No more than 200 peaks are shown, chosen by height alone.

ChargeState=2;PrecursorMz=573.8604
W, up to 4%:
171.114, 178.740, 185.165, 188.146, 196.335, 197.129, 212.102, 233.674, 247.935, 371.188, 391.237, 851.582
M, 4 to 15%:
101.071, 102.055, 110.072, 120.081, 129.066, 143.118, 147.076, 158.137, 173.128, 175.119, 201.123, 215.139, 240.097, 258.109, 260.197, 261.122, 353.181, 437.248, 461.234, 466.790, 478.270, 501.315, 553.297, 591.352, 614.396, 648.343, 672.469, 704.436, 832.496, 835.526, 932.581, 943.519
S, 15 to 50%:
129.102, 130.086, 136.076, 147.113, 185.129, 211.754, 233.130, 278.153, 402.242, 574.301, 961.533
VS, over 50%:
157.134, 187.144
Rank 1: TIPYSLLVLK
Match confidence: firm
PTMs: none; Chemical formula: C56H95N11O14; Error: +0.2 ppm; Intensity explained: 32%; Cleavages seen: 5 of 9; Order not shown by the fragments: T1-I2, S5-V8
Peak annotations: y1-H2O 129.102, y1-NH3 130.086, Y immonium 136.076, y1 147.113, a2 187.144, a2 M+1 188.146, b2-H2O 197.129, b2 215.139, y2 260.197, y8++ 466.790, y6 672.469, y7 835.526, y8 932.581

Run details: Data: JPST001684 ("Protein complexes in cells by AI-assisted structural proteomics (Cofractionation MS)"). Sample species: Bacillus subtilis subsp. subtilis str. 168. Sample conditions: strain: 168. Digestion protease: trypsin. The spectra were recorded on Q Exactive.